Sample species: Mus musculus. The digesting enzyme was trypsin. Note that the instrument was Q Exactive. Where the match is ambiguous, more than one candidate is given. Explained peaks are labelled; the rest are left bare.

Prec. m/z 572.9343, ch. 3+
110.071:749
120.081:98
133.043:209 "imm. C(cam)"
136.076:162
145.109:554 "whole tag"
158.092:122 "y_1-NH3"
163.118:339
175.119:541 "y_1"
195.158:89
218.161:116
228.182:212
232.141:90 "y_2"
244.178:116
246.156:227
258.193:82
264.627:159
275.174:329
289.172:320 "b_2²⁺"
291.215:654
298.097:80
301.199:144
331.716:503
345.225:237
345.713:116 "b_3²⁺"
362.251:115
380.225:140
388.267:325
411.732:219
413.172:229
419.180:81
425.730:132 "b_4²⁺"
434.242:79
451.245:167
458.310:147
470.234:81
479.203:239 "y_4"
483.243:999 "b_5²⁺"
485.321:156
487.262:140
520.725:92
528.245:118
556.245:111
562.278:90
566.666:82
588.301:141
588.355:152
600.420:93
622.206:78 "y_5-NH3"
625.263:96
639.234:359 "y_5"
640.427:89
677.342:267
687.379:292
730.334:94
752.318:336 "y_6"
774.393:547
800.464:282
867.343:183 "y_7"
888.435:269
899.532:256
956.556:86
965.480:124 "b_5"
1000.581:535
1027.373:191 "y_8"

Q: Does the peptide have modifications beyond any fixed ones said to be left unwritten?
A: Yes, the peptide carries an iTRAQ 4-plex tag on the N-terminus, an iTRAQ 4-plex tag on K1, carbamidomethylation on C2, carbamidomethylation on C4, carbamidomethylation on C7 and carbamidomethylation on C9.

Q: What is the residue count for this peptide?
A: Residues: 11.

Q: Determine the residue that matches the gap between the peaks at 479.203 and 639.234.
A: The spacing of 160.031 matches cysteine (C) with carbamidomethylation, whose residue mass is 160.031.

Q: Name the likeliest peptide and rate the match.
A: {"(itraq4)-K(itraq4)C(cam)IC(cam)DLC(cam)SC(cam)GR": "99%"}

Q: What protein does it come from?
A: Predicted gene 15229 (Gm15229, A0ABJ3HNY8), residues 7 to 17.